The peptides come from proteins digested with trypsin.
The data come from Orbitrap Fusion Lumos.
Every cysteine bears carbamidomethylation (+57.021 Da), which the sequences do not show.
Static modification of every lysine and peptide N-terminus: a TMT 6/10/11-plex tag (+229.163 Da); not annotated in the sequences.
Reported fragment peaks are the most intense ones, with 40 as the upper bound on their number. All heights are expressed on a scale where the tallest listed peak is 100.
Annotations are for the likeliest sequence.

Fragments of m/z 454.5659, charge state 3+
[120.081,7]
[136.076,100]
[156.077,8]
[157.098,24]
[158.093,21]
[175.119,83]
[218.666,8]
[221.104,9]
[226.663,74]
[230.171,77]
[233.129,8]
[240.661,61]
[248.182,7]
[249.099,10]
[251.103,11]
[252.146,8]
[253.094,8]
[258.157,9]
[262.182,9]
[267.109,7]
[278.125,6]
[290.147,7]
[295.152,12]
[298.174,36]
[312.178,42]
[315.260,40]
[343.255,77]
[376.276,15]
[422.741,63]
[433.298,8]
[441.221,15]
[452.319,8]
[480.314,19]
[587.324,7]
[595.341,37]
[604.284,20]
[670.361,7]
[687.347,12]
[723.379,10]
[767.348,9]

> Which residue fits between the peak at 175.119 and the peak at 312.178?
The residue matching the gap of 137.059 is histidine (H), residue mass 137.059.

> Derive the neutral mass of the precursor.
1360.676 Da = 3 × (m/z − 1.00728).

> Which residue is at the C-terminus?
R = arginine.

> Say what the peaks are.
y1 = 175.119, y2 = 312.178, y3 = 441.221, y4 = 604.284, y5 = 767.348, b1 = 343.255, b2 = 480.314, b2++ = 240.661, b3 = 595.341, b3++ = 298.174, y1-NH3 = 158.093, y2-NH3 = 295.152, a1 = 315.260, a2 = 452.319, int. EH-H2O = 249.099, int. HD = 253.094, int. EH = 267.109, immonium Y = 136.076, whole tag = 230.171

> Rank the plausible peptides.
- IHDYYEHR (high, 99%)

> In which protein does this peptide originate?
Potassium/sodium hyperpolarization-activated cyclic nucleotide-gated channel 1 (Hcn1, O88704), residues 420 to 427; it is shared, with other genes numbering 2.